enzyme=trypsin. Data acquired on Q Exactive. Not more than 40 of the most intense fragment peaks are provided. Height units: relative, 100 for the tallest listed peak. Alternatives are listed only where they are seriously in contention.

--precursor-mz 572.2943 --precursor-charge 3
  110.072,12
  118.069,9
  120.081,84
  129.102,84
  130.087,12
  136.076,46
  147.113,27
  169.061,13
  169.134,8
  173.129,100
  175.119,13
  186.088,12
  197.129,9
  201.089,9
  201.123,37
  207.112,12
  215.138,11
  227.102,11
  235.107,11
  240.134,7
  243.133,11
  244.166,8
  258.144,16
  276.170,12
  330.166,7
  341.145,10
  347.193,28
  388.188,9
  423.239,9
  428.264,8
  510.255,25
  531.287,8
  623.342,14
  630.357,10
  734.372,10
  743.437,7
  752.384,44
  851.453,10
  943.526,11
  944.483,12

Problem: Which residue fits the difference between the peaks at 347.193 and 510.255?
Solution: Between the peaks lies a gap of 163.062, matching tyrosine (Y), for which the residue mass is 163.063.

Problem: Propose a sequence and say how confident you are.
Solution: FKFPENTVELYAEK [99%]

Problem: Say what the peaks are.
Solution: 120.081 = immonium F, 129.102 = y1-H2O, 130.087 = y1-NH3, 136.076 = immonium Y, 147.113 = y1, 173.129 = int. TV-CO, 201.089 = int. AE, 201.123 = int. TV, 207.112 = int. YA-CO, 215.138 = int. EL-CO, 227.102 = int. PE, 235.107 = int. YA, 243.133 = int. EL, 258.144 = y2-H2O, 276.170 = b2, 330.166 = y3-NH3, 341.145 = int. PEN, 347.193 = y3, 423.239 = b3, 510.255 = y4, 623.342 = y5, 734.372 = y6-H2O, 752.384 = y6, 851.453 = y7